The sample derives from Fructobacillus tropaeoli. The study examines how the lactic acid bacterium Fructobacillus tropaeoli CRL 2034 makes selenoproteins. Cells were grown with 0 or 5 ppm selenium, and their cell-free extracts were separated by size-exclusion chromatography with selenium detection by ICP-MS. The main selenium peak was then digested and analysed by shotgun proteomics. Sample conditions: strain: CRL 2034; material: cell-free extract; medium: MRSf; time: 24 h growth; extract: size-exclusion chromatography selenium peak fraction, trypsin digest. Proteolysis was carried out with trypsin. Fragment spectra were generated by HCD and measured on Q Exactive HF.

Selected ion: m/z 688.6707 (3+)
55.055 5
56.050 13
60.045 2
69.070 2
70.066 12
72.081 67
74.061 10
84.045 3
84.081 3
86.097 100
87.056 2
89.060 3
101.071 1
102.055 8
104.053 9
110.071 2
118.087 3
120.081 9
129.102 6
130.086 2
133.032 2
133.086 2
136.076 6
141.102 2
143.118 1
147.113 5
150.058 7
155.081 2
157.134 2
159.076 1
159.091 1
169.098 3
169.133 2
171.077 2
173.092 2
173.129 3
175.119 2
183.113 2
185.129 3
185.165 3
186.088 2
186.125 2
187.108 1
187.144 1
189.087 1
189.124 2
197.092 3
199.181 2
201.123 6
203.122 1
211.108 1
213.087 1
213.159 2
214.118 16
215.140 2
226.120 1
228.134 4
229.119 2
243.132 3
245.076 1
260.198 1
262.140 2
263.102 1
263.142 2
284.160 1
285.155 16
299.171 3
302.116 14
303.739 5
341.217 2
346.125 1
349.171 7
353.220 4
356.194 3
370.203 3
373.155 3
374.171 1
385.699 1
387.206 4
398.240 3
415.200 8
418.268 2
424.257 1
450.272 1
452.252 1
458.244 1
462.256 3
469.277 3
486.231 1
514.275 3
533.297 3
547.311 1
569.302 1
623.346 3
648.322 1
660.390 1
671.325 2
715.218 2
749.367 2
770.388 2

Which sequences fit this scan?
{"VNAIAPGM(+15.99)IVSDMTDALSDK": 0.90, "VNAIAPGMIVSDM(+15.99)TDALSDK": 0.05}
These differ only in where the modification sits.

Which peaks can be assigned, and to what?
60.045 is imm. S; 70.066 is imm. P; 72.081 is imm. V; 74.061 is y1^2; 84.081 is imm. K-NH3; 86.097 is imm. L/I; 87.056 is imm. N; 104.053 is imm. M; 129.102 is y1-H2O; 130.086 is y1-NH3; 141.102 is int AP-CO; 147.113 is y1; 155.081 is int PG; 157.134 is int AI-CO; 169.098 is int AP; 173.129 is int LS-CO; 183.113 is int LS-H2O; 185.129 is int AI; 185.165 is int IV-CO; 186.088 is int NA; 186.125 is a2; 187.108 is int VS; 197.092 is b2-NH3; 201.123 is int LS; 213.159 is int IV; 214.118 is b2; 226.120 is int APG; 262.140 is y2; 285.155 is b3; 299.171 is int NAI; 302.116 is int PGM(+15.99); 349.171 is y3; 353.220 is int AIAP; 373.155 is int APGM(+15.99); 398.240 is b4; 415.200 is int PGM(+15.99)I; 452.252 is b5-NH3; 462.256 is y4; 469.277 is b5; 533.297 is y5; 623.346 is b7; 648.322 is y6; 749.367 is y7; 770.388 is b8

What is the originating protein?
3-oxoacyl-ACP reductase (FTRO_0041190, A0A3F3H9A4), residues 177 to 196.

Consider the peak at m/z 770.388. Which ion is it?
m/z: 770.388 | Ion: b8 | Description: the first 8 residues (VNAIAPGM), charge 1+

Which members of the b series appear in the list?
b2, b3, b4, b5, b7 and b8.